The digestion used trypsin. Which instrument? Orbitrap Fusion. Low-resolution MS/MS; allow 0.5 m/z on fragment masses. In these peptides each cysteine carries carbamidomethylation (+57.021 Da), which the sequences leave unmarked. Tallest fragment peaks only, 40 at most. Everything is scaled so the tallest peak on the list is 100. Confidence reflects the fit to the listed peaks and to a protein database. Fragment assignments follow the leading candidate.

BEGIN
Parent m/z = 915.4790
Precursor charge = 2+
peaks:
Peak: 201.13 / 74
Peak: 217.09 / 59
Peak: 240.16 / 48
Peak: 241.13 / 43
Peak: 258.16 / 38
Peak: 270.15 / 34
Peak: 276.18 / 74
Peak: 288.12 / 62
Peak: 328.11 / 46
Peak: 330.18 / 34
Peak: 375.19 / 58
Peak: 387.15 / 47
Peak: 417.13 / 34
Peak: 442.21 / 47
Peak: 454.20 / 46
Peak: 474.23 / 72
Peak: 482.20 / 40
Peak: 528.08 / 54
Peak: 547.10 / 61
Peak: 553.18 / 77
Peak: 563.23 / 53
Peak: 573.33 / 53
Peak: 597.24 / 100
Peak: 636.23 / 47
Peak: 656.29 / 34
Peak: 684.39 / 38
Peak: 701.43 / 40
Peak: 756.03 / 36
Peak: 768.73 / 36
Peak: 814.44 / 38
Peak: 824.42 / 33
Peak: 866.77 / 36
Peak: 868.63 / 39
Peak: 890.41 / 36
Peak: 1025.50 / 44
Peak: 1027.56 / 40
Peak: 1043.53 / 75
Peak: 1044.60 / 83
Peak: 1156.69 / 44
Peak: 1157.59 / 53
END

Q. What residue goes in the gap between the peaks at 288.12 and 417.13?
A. Gap of 129.01 observed, consistent with residue mass 129.04 for glutamate (E).

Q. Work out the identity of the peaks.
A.
* 217.09 = b2
* 276.18 = y2
* 288.12 = b3
* 375.19 = y3
* 417.13 = b4
* 474.23 = y4
* 573.33 = y5
* 656.29 = b6-H2O
* 701.43 = y6
* 814.44 = y7
* 1043.53 = y9
* 1156.69 = y10

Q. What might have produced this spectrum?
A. SEAEEQIQTLQVVVEK (prob. 99%)

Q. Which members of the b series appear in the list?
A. b2, b3 and b4.

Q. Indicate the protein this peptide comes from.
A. GUN4-like (Tery_0174, Q11A08), residues 330 to 345.